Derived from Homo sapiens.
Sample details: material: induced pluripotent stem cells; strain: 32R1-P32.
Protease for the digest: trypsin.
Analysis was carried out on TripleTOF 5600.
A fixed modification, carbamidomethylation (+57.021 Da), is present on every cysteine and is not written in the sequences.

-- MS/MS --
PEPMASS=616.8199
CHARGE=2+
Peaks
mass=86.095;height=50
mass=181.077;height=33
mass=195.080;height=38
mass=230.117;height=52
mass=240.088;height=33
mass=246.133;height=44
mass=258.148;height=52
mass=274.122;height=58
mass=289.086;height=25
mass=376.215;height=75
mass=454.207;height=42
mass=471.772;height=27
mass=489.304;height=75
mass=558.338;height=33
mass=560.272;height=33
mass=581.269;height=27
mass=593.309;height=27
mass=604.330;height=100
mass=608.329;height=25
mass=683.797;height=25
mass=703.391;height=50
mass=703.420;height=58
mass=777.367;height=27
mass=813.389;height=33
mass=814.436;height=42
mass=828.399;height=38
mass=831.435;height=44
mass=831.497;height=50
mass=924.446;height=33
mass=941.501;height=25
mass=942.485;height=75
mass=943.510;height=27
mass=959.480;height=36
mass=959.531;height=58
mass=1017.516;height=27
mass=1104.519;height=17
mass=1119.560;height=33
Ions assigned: 604.330 -> y5 | 489.304 -> y4 | 376.215 -> y3 | 942.485 -> y8-17 | 274.122 -> b2 | 959.531 -> y8 | 258.148 -> y2-17 | 86.095 -> imm L/I | 703.391 -> y6 | 814.436 -> y7-17 | 1119.560 -> y9 | 560.272 -> y9(2+) | 941.501 -> y8-18
Hits:
1) LCQQVDITQK [very strong]
Molecular formula: C51H89N15O18S
Precursor error: +1.8 ppm
Source protein: Mitofusin-1 (MFN1, Q8IWA4)
Protein positions: 680-689
Stretches of unproven order: T8-K10